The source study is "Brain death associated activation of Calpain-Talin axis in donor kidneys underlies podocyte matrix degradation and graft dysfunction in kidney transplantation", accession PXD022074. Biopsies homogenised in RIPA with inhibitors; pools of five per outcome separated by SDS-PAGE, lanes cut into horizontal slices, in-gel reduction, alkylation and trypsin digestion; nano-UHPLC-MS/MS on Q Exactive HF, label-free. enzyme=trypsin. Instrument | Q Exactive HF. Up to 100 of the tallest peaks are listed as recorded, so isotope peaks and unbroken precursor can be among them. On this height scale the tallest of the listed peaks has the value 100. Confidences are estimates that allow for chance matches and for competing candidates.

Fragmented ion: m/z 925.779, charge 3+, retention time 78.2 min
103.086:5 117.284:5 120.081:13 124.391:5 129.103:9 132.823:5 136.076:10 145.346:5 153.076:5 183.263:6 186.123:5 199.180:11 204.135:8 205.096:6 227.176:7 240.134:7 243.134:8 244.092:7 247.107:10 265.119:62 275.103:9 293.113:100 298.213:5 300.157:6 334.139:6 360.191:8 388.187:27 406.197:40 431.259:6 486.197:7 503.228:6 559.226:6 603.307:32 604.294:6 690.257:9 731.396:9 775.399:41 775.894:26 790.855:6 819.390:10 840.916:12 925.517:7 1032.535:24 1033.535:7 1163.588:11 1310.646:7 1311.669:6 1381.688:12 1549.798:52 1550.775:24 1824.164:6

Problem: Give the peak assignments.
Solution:
Imm-F: 120.081
y1-H2O: 129.103
Imm-Y: 136.076
y2-H2O: 186.123
int. II-CO: 199.180
y2: 204.135
int. GF: 205.096
int. II: 227.176
int. PAA: 240.134
int. IE: 243.134
int. EN: 244.092
a2: 265.119
b2-H2O: 275.103
b2: 293.113
int. EGF: 334.139
b3-H2O: 388.187
b3: 406.197
y4: 431.259
y6: 603.307
y7: 731.396
y15++: 775.399
y15++ 13C: 775.894
y16++: 840.916
y10: 1032.535
y10 13C: 1033.535
y11: 1163.588
y12: 1310.646
y13: 1381.688
y15: 1549.798

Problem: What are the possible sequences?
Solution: EYIIEGFENMPAAFMGMLKGDNLGK, 0.99

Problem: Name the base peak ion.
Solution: The peak at m/z 293.113 is b2: the first 2 residues (EY), charge 1+.